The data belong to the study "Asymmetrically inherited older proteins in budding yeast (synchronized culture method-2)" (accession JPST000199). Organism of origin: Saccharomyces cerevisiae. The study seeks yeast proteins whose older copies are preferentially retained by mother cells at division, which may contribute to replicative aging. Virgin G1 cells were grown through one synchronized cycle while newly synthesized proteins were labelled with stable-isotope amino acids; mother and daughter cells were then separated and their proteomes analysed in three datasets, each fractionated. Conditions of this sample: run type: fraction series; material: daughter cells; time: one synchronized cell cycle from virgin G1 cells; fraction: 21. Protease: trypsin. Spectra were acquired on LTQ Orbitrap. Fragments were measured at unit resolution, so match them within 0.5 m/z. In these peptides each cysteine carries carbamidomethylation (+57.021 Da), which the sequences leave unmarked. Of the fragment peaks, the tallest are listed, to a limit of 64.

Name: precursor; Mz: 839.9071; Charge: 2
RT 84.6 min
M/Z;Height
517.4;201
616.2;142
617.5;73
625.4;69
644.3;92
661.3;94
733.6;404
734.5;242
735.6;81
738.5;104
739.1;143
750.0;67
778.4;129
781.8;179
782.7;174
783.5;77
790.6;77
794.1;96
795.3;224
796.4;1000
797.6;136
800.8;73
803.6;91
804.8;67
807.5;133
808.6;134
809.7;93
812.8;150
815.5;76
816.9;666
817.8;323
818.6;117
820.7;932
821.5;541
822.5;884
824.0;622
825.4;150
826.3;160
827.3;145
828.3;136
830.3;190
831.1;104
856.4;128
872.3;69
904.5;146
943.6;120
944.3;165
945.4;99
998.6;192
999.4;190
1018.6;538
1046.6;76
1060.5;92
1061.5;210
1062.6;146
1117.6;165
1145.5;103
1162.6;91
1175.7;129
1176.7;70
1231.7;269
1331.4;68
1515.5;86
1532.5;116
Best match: TTNMNVNNCIWALK
Confidence in the match: 0.90
Modified residues: only the fixed ones
Elemental formula: C71H115N21O22S2
Monoisotopic mass: 1677.7967 Da
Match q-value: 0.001
Source protein: Mediator of RNA polymerase II transcription subunit 14 (RGR1, P19263)
Protein's organism: Saccharomyces cerevisiae
Observed mass: 1677.800 Da
Order not shown by the fragments: N3-M4, C9-I10, W11-K14
Ions assigned:
1018.6 y8
1231.7 y10
517.4 y4
1117.6 y9
904.5 y7
739.1 y12 2+
1145.5 b10-NH3
661.3 b6
644.3 b6-NH3
1162.6 b10
790.6 y6
872.3 b8-NH3
1331.4 b11-NH3